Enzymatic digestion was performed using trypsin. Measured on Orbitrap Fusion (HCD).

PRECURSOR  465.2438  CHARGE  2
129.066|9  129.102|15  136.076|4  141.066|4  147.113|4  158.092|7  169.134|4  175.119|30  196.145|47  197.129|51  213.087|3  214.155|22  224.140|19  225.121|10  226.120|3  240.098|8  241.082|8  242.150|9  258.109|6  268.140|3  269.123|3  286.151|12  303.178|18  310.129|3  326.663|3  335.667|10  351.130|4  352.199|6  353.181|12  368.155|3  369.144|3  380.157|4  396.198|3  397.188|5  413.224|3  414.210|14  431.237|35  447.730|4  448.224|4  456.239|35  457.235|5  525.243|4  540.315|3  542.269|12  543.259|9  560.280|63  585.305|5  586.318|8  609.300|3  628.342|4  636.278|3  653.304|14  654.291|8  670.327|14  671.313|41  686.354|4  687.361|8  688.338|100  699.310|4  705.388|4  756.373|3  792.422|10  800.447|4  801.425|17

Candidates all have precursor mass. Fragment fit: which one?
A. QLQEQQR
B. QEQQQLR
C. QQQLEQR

Candidate A. Matching the b and y ions to the spectrum gives 7 for A, 3 for B and 3 for C.

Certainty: confident
Interpreted peaks: y1-NH3 158.092; y1 175.119; a2 214.155; b2-H2O 224.140; b2-NH3 225.121; int QE-H2O 240.098; b2 242.150; int QE 258.109; y2-NH3 286.151; y2 303.178; y5-H2O²⁺ 335.667; b3-H2O 352.199; b3-NH3 353.181; y3-H2O 413.224; y3-NH3 414.210; y3 431.237; precursor-H2O²⁺ 456.239; y4-H2O 542.269; y4 560.280; b5-H2O 609.300; y5-H2O 670.327; y5-NH3 671.313; y5 688.338; y6 801.425